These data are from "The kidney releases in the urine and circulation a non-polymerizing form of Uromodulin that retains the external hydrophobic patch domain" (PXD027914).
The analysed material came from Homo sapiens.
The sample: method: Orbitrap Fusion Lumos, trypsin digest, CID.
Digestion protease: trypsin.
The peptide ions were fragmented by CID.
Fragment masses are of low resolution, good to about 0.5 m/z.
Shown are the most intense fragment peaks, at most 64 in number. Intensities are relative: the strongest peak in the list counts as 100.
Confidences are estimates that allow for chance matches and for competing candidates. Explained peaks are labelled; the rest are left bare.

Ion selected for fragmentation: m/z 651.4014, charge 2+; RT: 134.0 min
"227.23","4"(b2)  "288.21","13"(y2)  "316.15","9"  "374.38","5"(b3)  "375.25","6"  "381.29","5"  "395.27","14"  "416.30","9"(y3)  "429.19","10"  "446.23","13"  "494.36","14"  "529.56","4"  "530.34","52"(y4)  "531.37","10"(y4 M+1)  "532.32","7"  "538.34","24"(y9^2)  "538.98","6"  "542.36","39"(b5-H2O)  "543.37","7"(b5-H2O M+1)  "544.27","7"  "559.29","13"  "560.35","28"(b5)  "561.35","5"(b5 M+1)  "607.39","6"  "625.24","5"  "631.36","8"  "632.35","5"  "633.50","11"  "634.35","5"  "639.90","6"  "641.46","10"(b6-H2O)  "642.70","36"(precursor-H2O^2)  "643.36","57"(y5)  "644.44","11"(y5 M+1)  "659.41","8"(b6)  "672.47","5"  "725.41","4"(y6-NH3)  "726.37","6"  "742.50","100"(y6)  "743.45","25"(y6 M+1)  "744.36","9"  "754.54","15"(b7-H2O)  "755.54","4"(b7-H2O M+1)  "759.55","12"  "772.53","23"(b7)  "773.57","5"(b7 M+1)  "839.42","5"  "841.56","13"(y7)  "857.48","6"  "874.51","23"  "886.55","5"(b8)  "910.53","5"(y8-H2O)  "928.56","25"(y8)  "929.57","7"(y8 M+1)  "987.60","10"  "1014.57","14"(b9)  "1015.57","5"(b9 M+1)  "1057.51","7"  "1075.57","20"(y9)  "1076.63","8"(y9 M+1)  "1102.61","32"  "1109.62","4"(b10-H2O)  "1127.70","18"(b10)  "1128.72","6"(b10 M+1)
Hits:
1. LLFSVVINQLR	99%
Mods: none; Elemental formula: C61H104N16O15; Precursor error: +1.2 ppm; Backbone bonds with an ion: 9 of 10; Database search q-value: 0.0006; Protein: Polymeric immunoglobulin receptor (PIGR, P01833); Termini: one end was not made by the enzyme